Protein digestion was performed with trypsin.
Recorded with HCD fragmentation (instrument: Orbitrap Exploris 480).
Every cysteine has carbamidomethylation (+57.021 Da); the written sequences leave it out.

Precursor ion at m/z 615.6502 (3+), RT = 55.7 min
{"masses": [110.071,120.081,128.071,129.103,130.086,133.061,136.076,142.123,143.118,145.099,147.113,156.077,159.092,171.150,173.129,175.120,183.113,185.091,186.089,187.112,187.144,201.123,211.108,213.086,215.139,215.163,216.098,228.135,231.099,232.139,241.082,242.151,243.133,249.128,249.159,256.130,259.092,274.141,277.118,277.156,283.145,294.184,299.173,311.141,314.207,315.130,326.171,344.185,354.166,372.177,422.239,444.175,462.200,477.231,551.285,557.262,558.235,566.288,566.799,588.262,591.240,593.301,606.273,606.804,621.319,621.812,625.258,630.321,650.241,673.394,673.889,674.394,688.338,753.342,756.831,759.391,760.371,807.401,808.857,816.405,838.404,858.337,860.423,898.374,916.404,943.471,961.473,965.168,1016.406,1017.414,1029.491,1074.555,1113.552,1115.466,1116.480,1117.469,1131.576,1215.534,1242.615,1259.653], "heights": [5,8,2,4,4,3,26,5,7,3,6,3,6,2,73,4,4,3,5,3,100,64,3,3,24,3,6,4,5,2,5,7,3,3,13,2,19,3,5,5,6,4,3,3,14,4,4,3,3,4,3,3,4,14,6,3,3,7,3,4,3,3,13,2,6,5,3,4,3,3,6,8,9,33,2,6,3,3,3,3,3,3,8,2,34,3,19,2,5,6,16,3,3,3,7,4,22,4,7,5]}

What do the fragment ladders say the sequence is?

The neutral mass of the precursor (m/z 615.6502, 3+) is 1843.929 Da.

y ladder from the C-terminus, baseline water + proton = 19.018:
y1 147.113: +128.095 = K
y2 294.184: +147.071 = F
y3 422.239: +128.055 = Q
y4 551.285: +129.046 = E
y5 688.338: +137.053 = H
y7 860.423: +172.085 = tentatively A + T, order unknown
y8 961.473: +101.050 = T
y9 1074.555: +113.082 = L/I
y10 1131.576: +57.021 = G
y11 1259.653: +128.077 = Q
Intact peptide (MH+) less the final y ion: 585.28 = unidentified residues

b ions: N-terminus first, starting mass one proton (1.007):
b2 215.139: +214.132 = tentatively L/I + T, order unknown
b3 344.185: +129.046 = E

Across the two ladders, b 344.185 to the complement of y 1259.653: 242.11 = tentatively N + Q, order unknown

Partial sequence: [214.132]E[242.11]QGLT[172.085]HEQFK. Mass does not tell L from I, so L stands for either.

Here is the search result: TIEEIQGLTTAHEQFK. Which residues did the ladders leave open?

214.132: TI, 214.132 by calculation
242.11: EI, 242.127 by calculation
172.085: TA, 172.085 by calculation
Peptide mass: 1843.932 Da (calculated).

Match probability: 0.99
Interpreted peaks:
187.144  a2
215.139  b2
1131.576  y10
961.473  y8
688.338  y5
120.081  F immonium
860.423  y7
566.288  y10²⁺
1242.615  y11-NH3
147.113  y1
621.319  y11-H2O²⁺
551.285  y4
621.812  y11-NH3²⁺
277.156  y2-NH3
110.071  H immonium
1259.653  y11
326.171  b3-H2O
372.177  int(IEE)
129.103  y1-H2O
130.086  y1-NH3
294.184  y2
630.321  y11²⁺
299.173  int(IQG)
807.401  y14-NH3²⁺
1074.555  y9
274.141  int(TTA)
422.239  y3
344.185  b3
354.166  int(IEE-H2O)
943.471  y8-H2O
1113.552  y10-H2O
256.130  int(TTA-H2O)